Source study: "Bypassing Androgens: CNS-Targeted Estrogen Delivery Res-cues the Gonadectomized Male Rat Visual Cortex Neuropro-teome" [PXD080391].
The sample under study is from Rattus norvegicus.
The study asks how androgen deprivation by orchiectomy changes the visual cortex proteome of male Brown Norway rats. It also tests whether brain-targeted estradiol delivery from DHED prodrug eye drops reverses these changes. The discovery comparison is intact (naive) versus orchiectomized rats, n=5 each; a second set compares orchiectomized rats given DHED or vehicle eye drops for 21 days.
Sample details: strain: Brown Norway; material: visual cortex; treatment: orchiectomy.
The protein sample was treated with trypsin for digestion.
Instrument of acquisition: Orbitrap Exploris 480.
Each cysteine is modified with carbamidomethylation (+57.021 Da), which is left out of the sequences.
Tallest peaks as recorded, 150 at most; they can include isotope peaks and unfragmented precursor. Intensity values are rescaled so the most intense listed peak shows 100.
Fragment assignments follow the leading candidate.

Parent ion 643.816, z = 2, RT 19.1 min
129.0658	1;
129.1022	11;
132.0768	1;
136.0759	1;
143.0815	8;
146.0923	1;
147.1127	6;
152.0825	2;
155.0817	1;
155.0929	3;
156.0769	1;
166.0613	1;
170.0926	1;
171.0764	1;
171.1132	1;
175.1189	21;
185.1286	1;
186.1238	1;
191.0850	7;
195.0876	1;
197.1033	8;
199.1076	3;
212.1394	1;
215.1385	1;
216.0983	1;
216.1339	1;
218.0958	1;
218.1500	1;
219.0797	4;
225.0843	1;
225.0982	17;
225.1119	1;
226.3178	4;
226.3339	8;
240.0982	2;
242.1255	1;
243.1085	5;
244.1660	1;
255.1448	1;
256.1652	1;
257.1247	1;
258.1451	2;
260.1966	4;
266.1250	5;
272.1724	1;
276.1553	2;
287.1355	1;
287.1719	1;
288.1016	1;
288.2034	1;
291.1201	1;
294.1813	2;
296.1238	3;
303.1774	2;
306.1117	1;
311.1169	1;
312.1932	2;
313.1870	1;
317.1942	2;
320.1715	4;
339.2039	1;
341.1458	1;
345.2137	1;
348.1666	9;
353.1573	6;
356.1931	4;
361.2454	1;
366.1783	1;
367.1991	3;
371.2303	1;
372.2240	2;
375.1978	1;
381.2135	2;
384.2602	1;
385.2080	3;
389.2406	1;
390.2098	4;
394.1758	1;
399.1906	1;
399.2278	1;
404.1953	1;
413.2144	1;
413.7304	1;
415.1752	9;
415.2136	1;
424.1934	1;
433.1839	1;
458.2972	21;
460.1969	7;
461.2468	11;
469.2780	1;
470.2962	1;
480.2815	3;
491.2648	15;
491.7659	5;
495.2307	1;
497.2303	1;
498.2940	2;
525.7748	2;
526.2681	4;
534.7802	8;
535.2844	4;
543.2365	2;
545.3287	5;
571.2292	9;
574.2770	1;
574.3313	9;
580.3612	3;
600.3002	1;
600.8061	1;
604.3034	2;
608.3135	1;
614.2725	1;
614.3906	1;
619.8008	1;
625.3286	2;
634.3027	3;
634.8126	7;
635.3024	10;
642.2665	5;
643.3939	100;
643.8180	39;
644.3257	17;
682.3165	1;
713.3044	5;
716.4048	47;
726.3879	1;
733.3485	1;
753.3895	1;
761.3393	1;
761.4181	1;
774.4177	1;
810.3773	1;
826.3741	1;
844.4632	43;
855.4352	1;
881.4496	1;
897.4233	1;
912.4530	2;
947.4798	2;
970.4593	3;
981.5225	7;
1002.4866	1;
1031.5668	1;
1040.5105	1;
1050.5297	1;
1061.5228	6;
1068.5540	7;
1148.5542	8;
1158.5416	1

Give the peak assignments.
175.1189 [y1 +R], 303.1774 [y2 +Q], 390.2098 [y3 +S], 461.2468 [y4 +A], 574.3313 [y5 +I], 716.4048 [y7 +AA], 844.4632 [y8 +Q], 981.5225 [y9 +H], 491.2648 [y9²⁺], 1068.5540 [y10 +S], 534.7802 [y10²⁺], 600.3002 [y11²⁺ +M], 219.0797 [b2 +SM], 306.1117 [b3 +S], 571.2292 [b5 +HQ], 713.3044 [b7 +AA], 897.4233 [b9 +IA], 413.7304 [y8-H2O²⁺], 525.7748 [y10-H2O²⁺], 526.2681 [y10-NH3²⁺], 288.1016 [b3-H2O], 191.0850 [a2], 543.2365 [a5], 634.8126 [precursor-H2O²⁺], 635.3024 [precursor-NH3²⁺], 643.8180 [precursor²⁺], 143.0815 [internal AA], 185.1286 [internal AI], 197.1033 [internal SH-CO], 216.0983 [internal SQ], 225.0982 [internal SH], 256.1652 [internal AAI], 266.1250 [internal HQ], 287.1355 [internal ASQ], 353.1573 [internal SHQ], 424.1934 [internal SHQA], 491.7659 [y9²⁺+i], 535.2844 [y10²⁺+i], 600.8061 [y11²⁺+i], 644.3257 [precursor²⁺+i]

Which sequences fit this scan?
SMSHQAAIASQR
Estimated probability: 99%
Not ruled out: n/a

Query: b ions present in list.
b2, b3, b5, b7 and b9.

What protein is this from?
Similar to Vacuolar protein sorting 26 homolog (VPS26 protein homolog), isoform CRA_a (Vps26b, M0R4K2), residues 302 to 313.

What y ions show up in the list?
y1, y2, y3, y4, y5, y7, y8, y9, y10 and y11.